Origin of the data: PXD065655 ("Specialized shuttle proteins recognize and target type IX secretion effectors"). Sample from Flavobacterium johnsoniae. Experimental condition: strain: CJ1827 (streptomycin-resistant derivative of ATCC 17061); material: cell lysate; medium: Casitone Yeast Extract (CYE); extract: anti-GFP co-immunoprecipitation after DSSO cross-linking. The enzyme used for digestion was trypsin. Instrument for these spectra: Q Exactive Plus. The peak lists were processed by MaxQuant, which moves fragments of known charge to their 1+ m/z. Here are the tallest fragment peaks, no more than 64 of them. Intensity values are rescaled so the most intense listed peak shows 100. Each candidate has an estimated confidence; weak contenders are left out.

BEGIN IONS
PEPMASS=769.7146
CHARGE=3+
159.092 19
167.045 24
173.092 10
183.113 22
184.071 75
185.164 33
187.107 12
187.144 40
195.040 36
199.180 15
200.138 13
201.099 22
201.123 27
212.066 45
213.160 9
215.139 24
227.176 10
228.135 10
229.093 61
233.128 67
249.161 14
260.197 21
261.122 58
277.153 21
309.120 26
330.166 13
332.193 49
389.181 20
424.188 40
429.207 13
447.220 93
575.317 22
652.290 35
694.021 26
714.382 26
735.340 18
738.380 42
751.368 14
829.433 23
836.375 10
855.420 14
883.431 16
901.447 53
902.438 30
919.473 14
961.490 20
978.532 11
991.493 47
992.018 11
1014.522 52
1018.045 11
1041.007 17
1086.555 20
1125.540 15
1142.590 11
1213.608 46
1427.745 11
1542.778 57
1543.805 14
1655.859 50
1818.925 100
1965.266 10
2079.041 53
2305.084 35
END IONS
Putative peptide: NNPYYLDTLAQLYYKDGQK [firm]
PTMs: none | Molecular formula: C106H155N25O33 | Calculated mass: 2306.1219 Da | Mass error: +0.0 ppm | Bonds covered: 14 of 18 | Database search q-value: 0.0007 | Precursor neutral mass: 2306.122 Da | Stretches of unproven order: T8-L9, G17-K19
Marked peaks:
ion	m/z
int(TL-CO)	187.144
a2	201.099
b2-NH3	212.066
int(TL)	215.139
b2	229.093
int(PY-CO)	233.128
int(YL-CO)	249.161
int(PY)	261.122
int(YL)	277.153
b3-NH3	309.120
int(LDT)	330.166
y3	332.193
int(PYY)	424.188
y4-H2O	429.207
y4	447.220
y5	575.317
y12²⁺	714.382
y6	738.380
y7-H2O	883.431
y7	901.447
y16²⁺	991.493
y8	1014.522
y9-NH3	1125.540
y9	1142.590
y10	1213.608
y12	1427.745
y13	1542.778
y14	1655.859
y15	1818.925
y17	2079.041